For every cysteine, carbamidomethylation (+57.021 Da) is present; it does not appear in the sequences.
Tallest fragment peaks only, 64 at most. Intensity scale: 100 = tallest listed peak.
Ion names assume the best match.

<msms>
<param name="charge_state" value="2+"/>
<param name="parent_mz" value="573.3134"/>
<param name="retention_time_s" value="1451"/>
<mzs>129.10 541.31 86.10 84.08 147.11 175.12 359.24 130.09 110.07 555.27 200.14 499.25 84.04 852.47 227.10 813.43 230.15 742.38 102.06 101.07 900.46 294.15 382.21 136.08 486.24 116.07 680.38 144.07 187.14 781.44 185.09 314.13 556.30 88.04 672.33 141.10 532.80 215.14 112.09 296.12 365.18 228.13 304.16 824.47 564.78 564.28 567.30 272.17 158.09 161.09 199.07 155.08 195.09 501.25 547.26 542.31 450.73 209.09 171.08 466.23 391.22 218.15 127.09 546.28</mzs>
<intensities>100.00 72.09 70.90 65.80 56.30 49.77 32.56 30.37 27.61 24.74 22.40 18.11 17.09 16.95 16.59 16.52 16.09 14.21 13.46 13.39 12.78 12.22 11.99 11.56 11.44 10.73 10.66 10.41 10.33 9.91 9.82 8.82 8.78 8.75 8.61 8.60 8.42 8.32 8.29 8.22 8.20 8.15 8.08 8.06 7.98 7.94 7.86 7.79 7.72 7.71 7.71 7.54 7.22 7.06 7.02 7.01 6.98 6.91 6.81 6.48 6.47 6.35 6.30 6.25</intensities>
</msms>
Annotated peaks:
m/z 84.04: Imm-Q-NH3
m/z 84.08: Imm-K-NH3
m/z 86.10: Imm-L/I
m/z 101.07: Imm-Q
m/z 112.09: Imm-R-NH3
m/z 129.10: y1-H2O
m/z 130.09: y1-NH3
m/z 147.11: y1
m/z 230.15: y2-CH4SO
m/z 294.15: y2
m/z 365.18: y3
m/z 382.21: b6-H2O²⁺
m/z 391.22: b6²⁺
m/z 466.23: y4
m/z 541.31: prec-CH4SO²⁺
m/z 567.30: b4
m/z 680.38: b5
m/z 781.44: b6
m/z 824.47: a7
m/z 852.47: b7
Assignment: [Delta:H(2)C(2)]-RQQQLTAM[Oxidation]K
Assignment confidence: 0.55

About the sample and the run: Sample from Homo sapiens. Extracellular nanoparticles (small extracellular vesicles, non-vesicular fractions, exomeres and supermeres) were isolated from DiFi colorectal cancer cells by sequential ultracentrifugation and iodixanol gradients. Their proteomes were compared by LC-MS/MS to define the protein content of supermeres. Digest: trypsin. Peptides were fragmented with HCD and the spectra were recorded on Q Exactive Plus.